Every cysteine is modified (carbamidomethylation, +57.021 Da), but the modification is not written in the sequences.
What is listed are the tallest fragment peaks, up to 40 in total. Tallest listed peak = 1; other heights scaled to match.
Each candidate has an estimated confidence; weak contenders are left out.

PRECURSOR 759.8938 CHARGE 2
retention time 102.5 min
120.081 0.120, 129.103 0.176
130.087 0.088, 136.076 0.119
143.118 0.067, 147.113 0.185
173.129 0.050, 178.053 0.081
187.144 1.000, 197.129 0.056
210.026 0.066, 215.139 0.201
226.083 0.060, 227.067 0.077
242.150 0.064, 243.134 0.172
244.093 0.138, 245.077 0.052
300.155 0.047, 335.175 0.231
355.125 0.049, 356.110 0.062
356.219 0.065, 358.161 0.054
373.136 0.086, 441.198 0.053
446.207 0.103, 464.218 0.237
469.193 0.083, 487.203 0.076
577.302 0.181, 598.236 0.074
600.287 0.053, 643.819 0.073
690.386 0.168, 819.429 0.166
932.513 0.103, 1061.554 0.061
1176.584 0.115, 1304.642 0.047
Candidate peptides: none found
Measured neutral mass: 1517.773 Da

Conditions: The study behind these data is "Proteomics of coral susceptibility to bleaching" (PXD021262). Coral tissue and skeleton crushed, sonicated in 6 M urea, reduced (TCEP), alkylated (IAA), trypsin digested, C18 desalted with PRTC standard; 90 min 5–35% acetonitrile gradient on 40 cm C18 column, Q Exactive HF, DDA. Recorded for this sample: organism: Montipora capitata; material: coral tissue and skeletal matrix. Protease used: trypsin. Peptide fragmentation: HCD.